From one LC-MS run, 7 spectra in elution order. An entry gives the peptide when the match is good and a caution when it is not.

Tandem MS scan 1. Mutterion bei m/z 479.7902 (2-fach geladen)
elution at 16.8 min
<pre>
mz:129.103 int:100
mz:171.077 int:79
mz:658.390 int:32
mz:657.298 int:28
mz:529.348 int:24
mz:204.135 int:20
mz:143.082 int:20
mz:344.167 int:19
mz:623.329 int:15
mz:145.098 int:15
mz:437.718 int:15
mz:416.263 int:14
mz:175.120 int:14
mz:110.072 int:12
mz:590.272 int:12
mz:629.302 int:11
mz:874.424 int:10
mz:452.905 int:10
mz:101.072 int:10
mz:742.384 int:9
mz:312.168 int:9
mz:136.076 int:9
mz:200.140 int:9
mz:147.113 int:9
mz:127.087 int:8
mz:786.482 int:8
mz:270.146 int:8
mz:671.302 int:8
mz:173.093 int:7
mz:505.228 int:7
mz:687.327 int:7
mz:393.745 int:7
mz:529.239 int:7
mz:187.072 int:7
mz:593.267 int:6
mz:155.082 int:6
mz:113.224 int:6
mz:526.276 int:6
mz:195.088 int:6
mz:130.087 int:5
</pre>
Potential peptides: {"TAKEIALGR": "99%"}
Explained intensity: 21%
Bonds covered: 5 of 8
Observed mass: 957.566 Da
Residues whose order the peaks leave open: T1-A2, A6-G8
Peaks accounted for: y1 at 175.120; y4 at 416.263; y5 at 529.348; y6 at 658.390; y7 at 786.482; y7++ at 393.745; b2 at 173.093; b2-H2O at 155.082; a2 at 145.098

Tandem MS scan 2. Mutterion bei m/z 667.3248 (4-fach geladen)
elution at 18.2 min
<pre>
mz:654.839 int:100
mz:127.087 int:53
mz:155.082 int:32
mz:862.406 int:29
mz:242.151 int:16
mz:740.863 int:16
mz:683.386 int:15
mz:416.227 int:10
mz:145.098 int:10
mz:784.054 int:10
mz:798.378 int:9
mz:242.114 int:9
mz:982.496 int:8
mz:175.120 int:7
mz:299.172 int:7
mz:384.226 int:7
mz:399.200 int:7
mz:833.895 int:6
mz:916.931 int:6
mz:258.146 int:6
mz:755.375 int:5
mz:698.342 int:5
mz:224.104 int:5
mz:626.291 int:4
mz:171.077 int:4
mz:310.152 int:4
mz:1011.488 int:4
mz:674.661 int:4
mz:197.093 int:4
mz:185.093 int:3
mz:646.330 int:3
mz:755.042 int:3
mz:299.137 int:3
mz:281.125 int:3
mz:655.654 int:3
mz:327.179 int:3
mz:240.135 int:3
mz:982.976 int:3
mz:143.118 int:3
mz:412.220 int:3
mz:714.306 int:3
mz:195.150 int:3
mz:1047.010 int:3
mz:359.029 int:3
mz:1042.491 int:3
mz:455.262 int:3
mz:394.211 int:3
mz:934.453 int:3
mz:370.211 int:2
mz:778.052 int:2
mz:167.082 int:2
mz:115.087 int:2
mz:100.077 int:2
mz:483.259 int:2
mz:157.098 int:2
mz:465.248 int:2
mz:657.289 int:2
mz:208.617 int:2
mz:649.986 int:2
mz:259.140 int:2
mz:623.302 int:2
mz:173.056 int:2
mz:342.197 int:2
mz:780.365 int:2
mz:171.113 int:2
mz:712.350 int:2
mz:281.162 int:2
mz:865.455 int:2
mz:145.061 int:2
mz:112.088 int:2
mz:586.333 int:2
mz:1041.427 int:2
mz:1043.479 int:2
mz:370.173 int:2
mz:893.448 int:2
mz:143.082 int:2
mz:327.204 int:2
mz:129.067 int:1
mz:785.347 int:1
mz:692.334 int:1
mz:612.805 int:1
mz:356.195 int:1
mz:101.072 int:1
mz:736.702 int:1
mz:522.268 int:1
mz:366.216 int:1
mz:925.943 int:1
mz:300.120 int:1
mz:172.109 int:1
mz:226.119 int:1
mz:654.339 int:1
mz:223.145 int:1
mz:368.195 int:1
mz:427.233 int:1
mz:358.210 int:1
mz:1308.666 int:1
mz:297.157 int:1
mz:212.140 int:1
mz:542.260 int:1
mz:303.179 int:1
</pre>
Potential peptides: no reliable match
Observed mass: 2665.270 Da

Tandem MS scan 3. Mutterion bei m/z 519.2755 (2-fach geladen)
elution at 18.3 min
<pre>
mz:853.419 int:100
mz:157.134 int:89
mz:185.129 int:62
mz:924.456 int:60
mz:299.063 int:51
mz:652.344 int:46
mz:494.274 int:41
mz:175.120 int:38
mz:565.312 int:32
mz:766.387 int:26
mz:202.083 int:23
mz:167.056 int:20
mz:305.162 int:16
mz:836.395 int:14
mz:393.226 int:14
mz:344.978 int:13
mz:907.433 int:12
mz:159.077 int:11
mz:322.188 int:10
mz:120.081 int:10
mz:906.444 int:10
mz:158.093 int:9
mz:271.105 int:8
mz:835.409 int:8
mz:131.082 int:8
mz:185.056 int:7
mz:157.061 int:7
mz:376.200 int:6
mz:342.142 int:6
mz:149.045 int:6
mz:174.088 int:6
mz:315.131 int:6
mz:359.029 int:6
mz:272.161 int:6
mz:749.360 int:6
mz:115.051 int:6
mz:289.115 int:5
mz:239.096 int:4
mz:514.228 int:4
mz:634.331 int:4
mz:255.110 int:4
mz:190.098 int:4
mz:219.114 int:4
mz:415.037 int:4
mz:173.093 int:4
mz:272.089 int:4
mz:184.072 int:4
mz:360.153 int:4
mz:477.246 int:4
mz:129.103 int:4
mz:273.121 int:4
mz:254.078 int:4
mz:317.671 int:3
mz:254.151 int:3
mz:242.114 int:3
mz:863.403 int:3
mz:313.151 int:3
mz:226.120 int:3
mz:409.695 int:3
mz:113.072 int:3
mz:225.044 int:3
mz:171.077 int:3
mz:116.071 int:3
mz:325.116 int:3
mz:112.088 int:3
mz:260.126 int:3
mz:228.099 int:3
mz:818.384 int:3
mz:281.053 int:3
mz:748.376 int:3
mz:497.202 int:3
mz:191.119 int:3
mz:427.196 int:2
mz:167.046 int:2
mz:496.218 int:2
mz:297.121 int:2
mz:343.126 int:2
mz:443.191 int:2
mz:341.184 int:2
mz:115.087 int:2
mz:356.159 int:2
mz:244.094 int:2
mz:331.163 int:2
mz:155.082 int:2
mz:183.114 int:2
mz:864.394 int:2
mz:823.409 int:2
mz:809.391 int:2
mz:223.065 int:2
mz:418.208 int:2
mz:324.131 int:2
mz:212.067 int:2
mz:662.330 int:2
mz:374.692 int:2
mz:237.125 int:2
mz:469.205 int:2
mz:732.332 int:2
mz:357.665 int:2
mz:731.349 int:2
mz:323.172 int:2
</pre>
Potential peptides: {"IASNSATAFR": "99%"}
Explained intensity: 75%
Bonds covered: 9 of 9
Observed mass: 1036.536 Da
Residues whose order the peaks leave open: none
Peaks accounted for: y1 at 175.120; y2 at 322.188; y3 at 393.226; y4 at 494.274; y5 at 565.312; y6 at 652.344; y7 at 766.387; y8 at 853.419; y9 at 924.456; b2 at 185.129; b3 at 272.161; y1-NH3 at 158.093; y2-NH3 at 305.162; y3-NH3 at 376.200; y4-NH3 at 477.246; y6-H2O at 634.331; y6-H2O++ at 317.671; y7-H2O at 748.376; y7-NH3 at 749.360; y7-H2O++ at 374.692; y8-H2O at 835.409; y8-NH3 at 836.395; y8-H2O++ at 418.208; y9-H2O at 906.444; y9-NH3 at 907.433; b3-H2O at 254.151; a2 at 157.134; AS-CO internal at 131.082; AT-H2O internal at 155.082; AS internal at 159.077; AT internal at 173.093; SN-CO internal at 174.088; SN-H2O internal at 184.072; AF-CO internal at 191.119; SN internal at 202.083; AF internal at 219.114; SAT-H2O internal at 242.114; ASN-H2O internal at 255.110; SAT internal at 260.126; SNS-H2O internal at 271.105; ASN internal at 273.121; SNS internal at 289.115; SATA internal at 331.163; ASNS internal at 360.153; imm(R-NH3) at 112.088; imm(F) at 120.081

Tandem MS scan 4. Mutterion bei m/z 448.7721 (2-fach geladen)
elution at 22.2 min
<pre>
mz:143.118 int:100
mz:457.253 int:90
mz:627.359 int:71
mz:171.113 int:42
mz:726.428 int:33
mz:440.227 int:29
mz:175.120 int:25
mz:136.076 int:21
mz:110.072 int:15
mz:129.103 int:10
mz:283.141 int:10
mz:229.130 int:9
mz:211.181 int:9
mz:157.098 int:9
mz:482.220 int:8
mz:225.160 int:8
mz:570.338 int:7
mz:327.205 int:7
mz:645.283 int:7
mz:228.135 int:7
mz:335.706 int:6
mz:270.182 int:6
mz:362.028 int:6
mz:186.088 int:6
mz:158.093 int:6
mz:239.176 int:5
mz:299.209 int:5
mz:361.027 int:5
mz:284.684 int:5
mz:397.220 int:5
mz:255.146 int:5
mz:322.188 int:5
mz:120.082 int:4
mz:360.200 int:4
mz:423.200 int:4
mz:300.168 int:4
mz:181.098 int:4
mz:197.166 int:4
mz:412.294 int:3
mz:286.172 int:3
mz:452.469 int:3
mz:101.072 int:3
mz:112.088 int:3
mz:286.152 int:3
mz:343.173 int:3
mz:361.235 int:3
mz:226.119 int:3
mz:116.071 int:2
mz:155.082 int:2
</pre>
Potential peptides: {"GIVGLPGQR": "99%"}
Explained intensity: 76%
Bonds covered: 6 of 8
Observed mass: 895.530 Da
Residues whose order the peaks leave open: G1-I2, G7-Q8
Peaks accounted for: y1 at 175.120; y3 at 360.200; y4 at 457.253; y4++ at 229.130; y5 at 570.338; y6 at 627.359; y7 at 726.428; b2 at 171.113; b3 at 270.182; b4 at 327.205; y1-NH3 at 158.093; y2-NH3 at 286.152; y3-NH3 at 343.173; y4-NH3 at 440.227; a2 at 143.118; a4 at 299.209; VG-CO internal at 129.103; PG internal at 155.082; VG internal at 157.098; GQ internal at 186.088; PGQ internal at 283.141; imm(Q) at 101.072; imm(R-NH3) at 112.088

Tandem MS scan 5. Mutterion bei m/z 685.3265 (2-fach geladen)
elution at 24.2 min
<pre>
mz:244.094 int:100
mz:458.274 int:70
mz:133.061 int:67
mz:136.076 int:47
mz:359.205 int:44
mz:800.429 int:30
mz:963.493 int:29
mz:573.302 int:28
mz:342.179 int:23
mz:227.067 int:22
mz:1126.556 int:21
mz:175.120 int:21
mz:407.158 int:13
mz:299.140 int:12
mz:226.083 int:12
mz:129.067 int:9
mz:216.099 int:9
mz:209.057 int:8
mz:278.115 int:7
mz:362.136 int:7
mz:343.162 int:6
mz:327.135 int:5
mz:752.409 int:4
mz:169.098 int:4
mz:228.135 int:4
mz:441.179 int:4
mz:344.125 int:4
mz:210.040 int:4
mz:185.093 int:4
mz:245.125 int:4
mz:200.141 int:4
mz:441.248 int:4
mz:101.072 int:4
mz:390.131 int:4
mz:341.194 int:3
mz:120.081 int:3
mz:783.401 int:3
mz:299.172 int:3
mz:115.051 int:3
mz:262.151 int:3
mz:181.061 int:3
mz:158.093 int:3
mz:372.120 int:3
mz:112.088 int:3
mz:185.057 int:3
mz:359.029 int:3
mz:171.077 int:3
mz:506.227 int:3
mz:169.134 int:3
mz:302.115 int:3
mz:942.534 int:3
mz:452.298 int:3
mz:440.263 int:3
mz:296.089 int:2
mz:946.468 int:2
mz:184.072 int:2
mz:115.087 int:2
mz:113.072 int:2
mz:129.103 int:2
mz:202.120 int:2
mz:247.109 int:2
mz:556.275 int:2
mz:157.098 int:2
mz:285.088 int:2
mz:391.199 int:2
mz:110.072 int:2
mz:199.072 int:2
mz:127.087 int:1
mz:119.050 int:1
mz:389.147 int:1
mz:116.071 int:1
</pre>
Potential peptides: {"DQYYNIDVPSR": "99%"}
Explained intensity: 77%
Bonds covered: 8 of 10
Observed mass: 1368.638 Da
Residues whose order the peaks leave open: D1-Q2, N5-I6
Peaks accounted for: y1 at 175.120; y2 at 262.151; y3 at 359.205; y4 at 458.274; y5 at 573.302; y7 at 800.429; y8 at 963.493; y9 at 1126.556; b2 at 244.094; b3 at 407.158; y1-NH3 at 158.093; y2-NH3 at 245.125; y3-H2O at 341.194; y3-NH3 at 342.179; y4-H2O at 440.263; y4-NH3 at 441.248; y5-NH3 at 556.275; y7-NH3 at 783.401; y8-NH3 at 946.468; b2-H2O at 226.083; b2-NH3 at 227.067; b3-H2O at 389.147; b3-NH3 at 390.131; a2 at 216.099; PS-CO internal at 157.098; PS internal at 185.093; NI-CO internal at 200.141; NI internal at 228.135; YN internal at 278.115; YY-CO internal at 299.140; YY internal at 327.135; NID internal at 343.162; YNI internal at 391.199; YYN internal at 441.179; YNID internal at 506.227; imm(Q) at 101.072; imm(R-NH3) at 112.088; imm(Y) at 136.076

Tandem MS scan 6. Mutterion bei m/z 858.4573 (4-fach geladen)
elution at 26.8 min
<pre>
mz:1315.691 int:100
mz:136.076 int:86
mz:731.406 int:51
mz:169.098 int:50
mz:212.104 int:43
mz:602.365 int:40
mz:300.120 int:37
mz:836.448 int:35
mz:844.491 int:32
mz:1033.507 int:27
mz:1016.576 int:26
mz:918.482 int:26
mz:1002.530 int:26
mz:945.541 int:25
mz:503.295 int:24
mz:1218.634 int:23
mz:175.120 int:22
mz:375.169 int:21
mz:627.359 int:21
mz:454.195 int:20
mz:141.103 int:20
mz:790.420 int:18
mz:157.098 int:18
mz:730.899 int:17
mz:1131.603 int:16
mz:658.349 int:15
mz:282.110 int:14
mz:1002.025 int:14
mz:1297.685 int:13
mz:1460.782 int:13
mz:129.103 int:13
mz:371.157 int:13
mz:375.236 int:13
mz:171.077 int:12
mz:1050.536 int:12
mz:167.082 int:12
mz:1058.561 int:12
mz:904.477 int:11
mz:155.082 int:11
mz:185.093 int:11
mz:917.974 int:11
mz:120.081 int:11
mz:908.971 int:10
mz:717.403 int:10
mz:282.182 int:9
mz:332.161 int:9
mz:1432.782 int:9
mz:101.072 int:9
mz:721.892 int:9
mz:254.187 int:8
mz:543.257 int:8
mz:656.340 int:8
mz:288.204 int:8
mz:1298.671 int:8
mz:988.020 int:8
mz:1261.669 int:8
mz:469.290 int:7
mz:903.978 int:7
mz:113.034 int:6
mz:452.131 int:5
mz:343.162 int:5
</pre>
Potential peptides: {"VRVNSAYQDKVSLPNYPAIPSDATLEVQSLR": "99%"}
Explained intensity: 87%
Bonds covered: 21 of 30
Observed mass: 3429.800 Da
Residues whose order the peaks leave open: V1-N4, S5-A6, K10-L13, P14-N15, P17-A18
Peaks accounted for: y1 at 175.120; y2 at 288.204; y3 at 375.236; y4 at 503.295; y5 at 602.365; y6 at 731.406; y7 at 844.491; y8 at 945.541; y9 at 1016.576; y10 at 1131.603; y11 at 1218.634; y12 at 1315.691; y12++ at 658.349; b4 at 469.290; b6 at 627.359; b7 at 790.420; b8 at 918.482; b9 at 1033.507; b13 at 1460.782; b13++ at 730.899; b15++ at 836.448; b16++ at 917.974; b18++ at 1002.025; b19++ at 1058.561; y12-H2O at 1297.685; y12-NH3 at 1298.671; b13-H2O++ at 721.892; b16-H2O++ at 908.971; PA-CO internal at 141.103; PS-CO internal at 157.098; PS-H2O internal at 167.082; PA internal at 169.098; PS internal at 185.093; PN internal at 212.104; PSD-H2O internal at 282.110; PAI internal at 282.182; PSD internal at 300.120; YPA internal at 332.161; PSDA internal at 371.157; PNY internal at 375.169; PNYPA internal at 543.257; PNYPAI internal at 656.340; imm(Q) at 101.072; imm(Y) at 136.076; b18++ 13C at 1002.530

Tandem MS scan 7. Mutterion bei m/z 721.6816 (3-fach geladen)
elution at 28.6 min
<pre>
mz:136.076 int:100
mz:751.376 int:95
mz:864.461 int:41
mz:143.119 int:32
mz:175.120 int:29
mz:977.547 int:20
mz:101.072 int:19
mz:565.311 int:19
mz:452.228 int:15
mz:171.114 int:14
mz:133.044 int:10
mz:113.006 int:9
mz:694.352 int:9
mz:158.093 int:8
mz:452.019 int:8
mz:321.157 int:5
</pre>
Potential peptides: {"AVYTC(cam)NEGYQLLGEINYR": "90%"}
Explained intensity: 96%
Bonds covered: 8 of 17
Observed mass: 2162.023 Da
Residues whose order the peaks leave open: A1-V2, Y3-Q10, N16-Y17
Peaks accounted for: y1 at 175.120; y3 at 452.228; y4 at 565.311; y5 at 694.352; y6 at 751.376; y7 at 864.461; y8 at 977.547; b2 at 171.114; y1-NH3 at 158.093; y2-NH3 at 321.157; a2 at 143.119; imm(Q) at 101.072; imm(C(cam)) at 133.044; imm(Y) at 136.076

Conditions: Source organism: Homo sapiens. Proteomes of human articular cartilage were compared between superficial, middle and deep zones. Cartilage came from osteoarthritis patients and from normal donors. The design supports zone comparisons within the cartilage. Sample details: material: articular cartilage; extract: superficial zone. Protease: trypsin. The mass spectrometer used for acquisition was Q Exactive.